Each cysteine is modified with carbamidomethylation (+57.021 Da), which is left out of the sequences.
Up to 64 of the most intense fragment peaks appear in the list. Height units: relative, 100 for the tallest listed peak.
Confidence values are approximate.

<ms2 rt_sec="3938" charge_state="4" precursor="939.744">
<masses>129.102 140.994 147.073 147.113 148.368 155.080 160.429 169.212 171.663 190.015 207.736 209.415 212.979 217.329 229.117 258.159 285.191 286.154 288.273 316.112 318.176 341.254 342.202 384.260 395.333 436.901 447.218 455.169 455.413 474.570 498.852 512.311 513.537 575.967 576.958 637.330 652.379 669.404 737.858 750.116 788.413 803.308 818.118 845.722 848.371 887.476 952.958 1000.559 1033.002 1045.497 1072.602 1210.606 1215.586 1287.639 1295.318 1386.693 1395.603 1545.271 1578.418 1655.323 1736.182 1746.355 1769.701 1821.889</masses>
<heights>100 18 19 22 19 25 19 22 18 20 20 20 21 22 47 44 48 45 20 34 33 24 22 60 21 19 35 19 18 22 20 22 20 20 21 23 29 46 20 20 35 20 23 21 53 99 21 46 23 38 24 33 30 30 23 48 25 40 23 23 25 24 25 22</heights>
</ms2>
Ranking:
* [+43.0058]-KLVWVPSDKSGFEPASLKEEVGEEAIVELVENGK [90%]
Modified residues: carbamylation on the N-terminus
Molecular formula: C168H267N41O56
Calculated mass: 3754.9305 Da
Bond coverage: 10 of 33
Protein's organism: Homo sapiens
Order not shown by the fragments: K1-L2, W4-V5, P6-V21, G22-A25, E28-V30, N32-G33
Peak assignments:
  129.102 y1-H2O
  147.113 y1
  285.191 b2
  316.112 int(GEE)
  318.176 y3
  342.202 int(IVE)
  384.260 b3
  447.218 y4
  652.379 b5-NH3
  669.404 b5
  788.413 y7
  887.476 y8
  1000.559 y9
  1386.693 y13

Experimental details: The sample material stems from Homo sapiens. Conditions of this sample: clinical group: histologically normal; time: fetal; material: testis; extract: basic reversed-phase peptide fractionation; method: basic reversed-phase fractionation, LTQ Orbitrap Elite; fraction: 08. Proteins were cut into peptides with trypsin. Dissociation method: HCD.